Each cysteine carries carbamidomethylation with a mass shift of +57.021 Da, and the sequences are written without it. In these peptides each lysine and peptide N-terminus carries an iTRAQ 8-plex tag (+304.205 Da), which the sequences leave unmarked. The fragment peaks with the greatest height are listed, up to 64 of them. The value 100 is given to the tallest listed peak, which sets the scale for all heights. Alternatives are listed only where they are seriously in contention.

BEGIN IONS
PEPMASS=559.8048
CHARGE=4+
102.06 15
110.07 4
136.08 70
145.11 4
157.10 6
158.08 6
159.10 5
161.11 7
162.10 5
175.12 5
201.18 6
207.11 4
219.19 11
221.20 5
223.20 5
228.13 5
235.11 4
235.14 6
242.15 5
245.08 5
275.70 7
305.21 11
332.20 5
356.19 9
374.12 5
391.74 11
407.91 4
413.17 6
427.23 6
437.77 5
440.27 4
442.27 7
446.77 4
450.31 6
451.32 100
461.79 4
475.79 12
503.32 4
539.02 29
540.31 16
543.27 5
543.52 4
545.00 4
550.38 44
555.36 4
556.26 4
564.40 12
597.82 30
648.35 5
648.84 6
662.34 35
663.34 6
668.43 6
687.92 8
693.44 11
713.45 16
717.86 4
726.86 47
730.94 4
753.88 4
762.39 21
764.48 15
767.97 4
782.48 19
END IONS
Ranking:
1) HLLNPAEDEEAYVK [0.99]
Theoretical neutral mass: 2235.1997 Da | Mass error: -4.3 ppm | Share of listed intensity explained: 69% | Bonds covered: 13 of 13 | Observed mass: 2235.190 Da | Residues whose order the peaks leave open: none
Interpreted peaks:
102.06 → immonium E
110.07 → immonium H
136.08 → immonium Y
207.11 → int. AY-CO
228.13 → int. LN
235.11 → int. AY
245.08 → int. ED
275.70 → y2²⁺
305.21 → whole tag
391.74 → b4²⁺
413.17 → int. PAED
440.27 → b5²⁺
442.27 → b1
451.32 → y1
475.79 → b6²⁺
540.31 → b7²⁺
550.38 → y2
555.36 → b2
597.82 → b8²⁺
662.34 → b9²⁺
668.43 → b3
713.45 → y3
717.86 → b10-H2O²⁺
726.86 → b10²⁺
762.39 → b11²⁺
764.48 → b4-H2O
782.48 → b4

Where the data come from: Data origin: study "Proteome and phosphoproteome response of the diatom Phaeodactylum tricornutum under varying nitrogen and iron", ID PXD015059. Taxonomy: Phaeodactylum tricornutum. The sample: material: cells. Cleavage enzyme: trypsin. The peptides were measured on LTQ Orbitrap Velos.